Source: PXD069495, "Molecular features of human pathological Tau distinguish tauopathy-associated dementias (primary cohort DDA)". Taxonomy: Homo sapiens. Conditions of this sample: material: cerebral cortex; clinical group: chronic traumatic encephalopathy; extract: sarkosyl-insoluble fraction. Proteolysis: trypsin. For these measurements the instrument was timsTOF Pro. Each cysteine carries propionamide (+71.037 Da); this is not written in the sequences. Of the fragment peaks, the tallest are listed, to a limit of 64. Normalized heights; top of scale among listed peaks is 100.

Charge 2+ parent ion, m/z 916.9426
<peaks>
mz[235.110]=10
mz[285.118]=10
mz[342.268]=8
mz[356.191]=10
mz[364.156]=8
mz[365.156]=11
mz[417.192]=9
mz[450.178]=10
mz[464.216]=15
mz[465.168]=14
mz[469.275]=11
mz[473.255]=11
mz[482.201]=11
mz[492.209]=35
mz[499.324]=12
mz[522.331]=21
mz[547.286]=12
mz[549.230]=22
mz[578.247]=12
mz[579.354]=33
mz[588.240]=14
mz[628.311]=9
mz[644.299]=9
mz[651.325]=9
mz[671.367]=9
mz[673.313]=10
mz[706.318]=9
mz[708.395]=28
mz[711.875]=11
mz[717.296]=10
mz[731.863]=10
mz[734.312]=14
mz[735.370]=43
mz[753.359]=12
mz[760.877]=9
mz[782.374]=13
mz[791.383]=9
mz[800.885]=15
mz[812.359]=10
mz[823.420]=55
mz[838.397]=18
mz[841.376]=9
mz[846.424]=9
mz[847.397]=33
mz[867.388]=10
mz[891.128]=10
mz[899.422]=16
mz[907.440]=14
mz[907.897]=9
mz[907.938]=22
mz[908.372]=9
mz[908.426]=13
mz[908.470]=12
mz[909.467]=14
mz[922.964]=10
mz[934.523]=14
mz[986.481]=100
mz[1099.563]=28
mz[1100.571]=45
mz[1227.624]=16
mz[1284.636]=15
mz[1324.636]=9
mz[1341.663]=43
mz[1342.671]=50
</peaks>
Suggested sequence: YAEQGGQIYDEGYLVK - confident, 99%
Modifications: none
Elemental formula: C83H121N19O28
Precursor mass error: +4.3 ppm
Share of listed intensity explained: 59%
Bond coverage: 11 of 15
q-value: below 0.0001
Protein: Alanine--tRNA ligase, cytoplasmic (AARS1, P49588)
Protein positions: 535-550
Species: Homo sapiens
Neutral mass: 1831.871 Da
Specificity: one end was not made by the enzyme
Order not fixed by the main ion series: Y1-A2, Y13-K16
What each peak is: y8 = 986.481, y7 = 823.420, y12 13C = 1342.671, y12 = 1341.663, y13 2+ = 735.370, b4 = 492.209, b8 = 847.397, y5 = 579.354, y9 = 1099.563, y6 = 708.395, p-H2O 2+ = 907.938, b5 = 549.230, y4 = 522.331, y10 = 1227.624, a4 = 464.216, y11 = 1284.636, b6-H2O = 588.240, b7 = 734.312, p-NH3 2+ = 908.426, internal GGQI = 356.191, b7-NH3 = 717.296, b2 = 235.110, y12-NH3 = 1324.636, a7 = 706.318, y14-NH3 2+ = 791.383, b3 = 364.156